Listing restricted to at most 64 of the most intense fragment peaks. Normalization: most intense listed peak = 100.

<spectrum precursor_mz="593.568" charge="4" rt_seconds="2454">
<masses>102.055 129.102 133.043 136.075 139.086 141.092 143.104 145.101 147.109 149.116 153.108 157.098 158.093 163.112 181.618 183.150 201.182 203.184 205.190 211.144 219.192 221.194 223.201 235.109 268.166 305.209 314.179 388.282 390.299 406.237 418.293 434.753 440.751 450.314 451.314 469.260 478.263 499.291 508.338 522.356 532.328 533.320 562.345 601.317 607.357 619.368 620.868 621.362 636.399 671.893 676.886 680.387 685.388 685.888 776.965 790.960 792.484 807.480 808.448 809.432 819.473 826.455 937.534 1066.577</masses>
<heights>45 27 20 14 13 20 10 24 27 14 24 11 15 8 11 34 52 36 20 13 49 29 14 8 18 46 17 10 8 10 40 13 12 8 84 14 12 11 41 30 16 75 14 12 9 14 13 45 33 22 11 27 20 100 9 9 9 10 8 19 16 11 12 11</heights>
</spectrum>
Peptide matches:
  [iTRAQ8plex]-H[Carbamidomethyl]QIQSYTC[Carbamidomethyl]EIDALK[iTRAQ8plex] [40%]
Measured neutral mass: 2370.243 Da
Annotation: y1 (451.314); b1 (499.291); b2^2 (314.179); b4^2 (434.753); b5^2 (478.263); b5-H2O (937.534); b5-H2O^2 (469.260); b7-H2O^2 (601.317); Imm-E (102.055); Imm-C(cam) (133.043); Imm-Y (136.075); whole tag (305.209)

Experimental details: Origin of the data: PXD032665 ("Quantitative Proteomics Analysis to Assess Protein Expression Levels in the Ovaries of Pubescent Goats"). The sample originates from Capra hircus. The peptides result from digestion with trypsin. Mass spectrometer used: Q Exactive HF.